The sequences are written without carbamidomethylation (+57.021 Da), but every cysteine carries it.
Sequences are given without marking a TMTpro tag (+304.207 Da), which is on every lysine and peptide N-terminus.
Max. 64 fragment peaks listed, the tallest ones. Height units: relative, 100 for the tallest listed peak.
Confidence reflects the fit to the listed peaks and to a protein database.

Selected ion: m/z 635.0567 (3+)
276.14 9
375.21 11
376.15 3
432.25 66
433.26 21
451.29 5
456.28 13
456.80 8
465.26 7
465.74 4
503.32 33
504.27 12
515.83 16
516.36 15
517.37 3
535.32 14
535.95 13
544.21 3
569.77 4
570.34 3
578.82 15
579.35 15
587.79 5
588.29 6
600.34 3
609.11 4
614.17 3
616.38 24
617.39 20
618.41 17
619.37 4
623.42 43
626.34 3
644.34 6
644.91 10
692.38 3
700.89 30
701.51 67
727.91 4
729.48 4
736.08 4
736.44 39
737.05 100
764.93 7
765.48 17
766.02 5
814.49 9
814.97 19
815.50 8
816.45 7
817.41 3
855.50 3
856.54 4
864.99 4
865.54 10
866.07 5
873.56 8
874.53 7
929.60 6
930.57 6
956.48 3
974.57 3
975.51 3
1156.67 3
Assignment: IVTPTLTGSLLAGVTR, firm
Mods: only the fixed ones; Elemental formula: C79[13C]7H152N20[15N]2O25; Theoretical neutral mass: 1902.1475 Da; Precursor error: +0.4 ppm; Intensity explained: 43%; Cleavages seen: 9 of 15; Species: Streptomyces formicae; Residues whose order the peaks leave open: I1-L6, G8-S9
Marked peaks: {"y2": 276.14, "y3": 375.21, "y4": 432.25, "y5": 503.32, "y6": 616.38, "y7": 729.48, "y9": 873.56, "y10": 974.57, "b6": 929.60, "b7^2+": 515.83, "b11^2+": 700.89, "b12^2+": 736.44, "b13^2+": 764.93, "b14^2+": 814.97, "b15^2+": 864.99, "y9-18": 855.50, "b3-18": 600.34, "b9-18": 1156.67, "b9-18^2+": 578.82, "b8-18^2+ or y11-18^2+": 535.32, "y3 M+1": 376.15, "y4 M+1": 433.26, "y5 M+1": 504.27}

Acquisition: The biological material was derived from Streptomyces formicae. Sample details: material: whole-cell biomass; medium: SFM agar; time: 5 days growth. Enzyme: trypsin. Acquisition details: instrument Orbitrap Eclipse, fragmentation CID. MS2 resolution: low (0.5 m/z tolerance).